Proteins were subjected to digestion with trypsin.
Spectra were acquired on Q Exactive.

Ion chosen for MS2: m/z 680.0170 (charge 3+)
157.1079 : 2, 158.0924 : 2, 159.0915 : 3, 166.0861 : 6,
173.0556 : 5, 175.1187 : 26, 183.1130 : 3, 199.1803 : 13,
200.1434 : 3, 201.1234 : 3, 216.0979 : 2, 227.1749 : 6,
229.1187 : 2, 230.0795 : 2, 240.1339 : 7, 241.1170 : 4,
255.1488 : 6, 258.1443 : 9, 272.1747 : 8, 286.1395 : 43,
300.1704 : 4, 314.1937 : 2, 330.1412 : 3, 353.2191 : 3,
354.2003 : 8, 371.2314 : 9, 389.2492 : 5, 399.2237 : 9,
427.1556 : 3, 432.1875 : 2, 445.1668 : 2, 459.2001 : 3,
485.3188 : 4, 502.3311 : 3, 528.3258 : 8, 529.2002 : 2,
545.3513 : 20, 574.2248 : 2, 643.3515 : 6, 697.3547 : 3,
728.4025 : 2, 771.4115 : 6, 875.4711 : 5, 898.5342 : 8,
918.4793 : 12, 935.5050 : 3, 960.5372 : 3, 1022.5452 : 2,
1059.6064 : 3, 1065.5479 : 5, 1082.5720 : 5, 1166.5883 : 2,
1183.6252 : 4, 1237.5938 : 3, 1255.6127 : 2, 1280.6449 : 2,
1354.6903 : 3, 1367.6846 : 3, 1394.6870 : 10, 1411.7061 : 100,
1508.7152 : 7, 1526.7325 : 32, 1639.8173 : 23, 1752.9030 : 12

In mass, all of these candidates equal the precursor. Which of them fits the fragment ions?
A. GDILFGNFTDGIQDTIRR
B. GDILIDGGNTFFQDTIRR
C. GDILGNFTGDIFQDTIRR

Choose B, GDILIDGGNTFFQDTIRR.

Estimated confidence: secure, 99%
Fragment annotation: 157.1079 y1-H2O | 158.0924 y1-NH3 | 173.0556 b2 | 175.1187 y1 | 199.1803 IL-CO internal | 201.1234 DI-CO internal | 216.0979 NT internal | 227.1749 IL internal | 229.1187 DI internal | 258.1443 a3 | 286.1395 b3 | 314.1937 y2-NH3 | 330.1412 GGNT internal | 371.2314 a4 | 399.2237 b4 | 528.3258 y4-NH3 | 545.3513 y4 | 643.3515 y5-NH3 | 697.3547 y12-H2O++ | 771.4115 y6-NH3 | 918.4793 y7-NH3 | 935.5050 y7 | 1065.5479 y8-NH3 | 1082.5720 y8 | 1166.5883 y9-NH3 | 1183.6252 y9 | 1280.6449 y10-NH3 | 1354.6903 y11 | 1394.6870 y12-NH3 | 1411.7061 y12 | 1508.7152 y13-H2O | 1526.7325 y13 | 1639.8173 y14 | 1752.9030 y15